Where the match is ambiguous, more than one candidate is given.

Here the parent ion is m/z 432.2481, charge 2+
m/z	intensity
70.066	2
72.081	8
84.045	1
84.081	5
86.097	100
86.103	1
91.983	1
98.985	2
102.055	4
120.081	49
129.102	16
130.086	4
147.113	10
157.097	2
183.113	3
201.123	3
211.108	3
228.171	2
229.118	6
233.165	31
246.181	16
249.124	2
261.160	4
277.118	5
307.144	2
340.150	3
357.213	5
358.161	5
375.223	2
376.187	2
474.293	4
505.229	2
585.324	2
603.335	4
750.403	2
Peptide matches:
1. LFEVEVK: 0.99
Calculated monoisotopic mass: 862.4800 Da; Share of listed intensity explained: 96%; Taxon: Vibrio anguillarum; Neutral mass: 862.482 Da
Labelled peaks: 72.081 [imm. V], 84.045 [imm. E-18], 84.081 [imm. K-17], 86.097 [imm. L/I], 102.055 [imm. E], 120.081 [imm. F], 129.102 [y1-18], 130.086 [y1-17], 147.113 [y1], 201.123 [internal EV-28], 211.108 [internal EV-18], 228.171 [y2-18], 229.118 [internal EV], 233.165 [a2], 246.181 [y2], 249.124 [internal FE-28], 261.160 [b2], 277.118 [internal FE], 340.150 [internal EVE-18], 357.213 [y3-18], 358.161 [internal EVE], 375.223 [y3], 376.187 [internal FEV], 474.293 [y4], 505.229 [internal FEVE], 585.324 [y5-18], 603.335 [y5], 750.403 [y6]

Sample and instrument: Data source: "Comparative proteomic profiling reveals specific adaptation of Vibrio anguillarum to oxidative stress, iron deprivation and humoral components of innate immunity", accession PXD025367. Species of origin: Vibrio anguillarum. Proteolytic enzyme: trypsin. Note that the data were acquired on Q Exactive with HCD fragmentation.